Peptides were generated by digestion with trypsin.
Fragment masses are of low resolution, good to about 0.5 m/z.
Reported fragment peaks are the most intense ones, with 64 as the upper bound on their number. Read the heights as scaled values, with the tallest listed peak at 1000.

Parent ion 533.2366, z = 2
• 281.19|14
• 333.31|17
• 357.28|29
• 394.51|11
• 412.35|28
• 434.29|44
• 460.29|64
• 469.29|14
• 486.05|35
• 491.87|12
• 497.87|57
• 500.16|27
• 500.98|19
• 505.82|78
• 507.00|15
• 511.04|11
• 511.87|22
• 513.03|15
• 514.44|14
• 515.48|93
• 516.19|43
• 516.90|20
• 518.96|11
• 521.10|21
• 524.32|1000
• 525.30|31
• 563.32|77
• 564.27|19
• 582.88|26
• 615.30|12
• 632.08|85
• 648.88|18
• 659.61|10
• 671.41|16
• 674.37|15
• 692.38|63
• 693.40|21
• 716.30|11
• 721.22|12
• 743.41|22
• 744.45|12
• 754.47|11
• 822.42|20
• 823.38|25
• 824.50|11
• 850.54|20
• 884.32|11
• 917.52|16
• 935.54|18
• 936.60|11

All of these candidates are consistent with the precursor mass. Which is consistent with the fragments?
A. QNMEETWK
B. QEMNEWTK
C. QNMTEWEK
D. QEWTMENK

A, sequence QNMEETWK.

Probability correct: 0.99
Peak identities:
357.28: b3-NH3
412.35: y6++
434.29: y3
524.32: p-H2O++
563.32: y4
564.27: y4 isotope
632.08: b5
692.38: y5
693.40: y5 isotope
823.38: y6
824.50: y6 isotope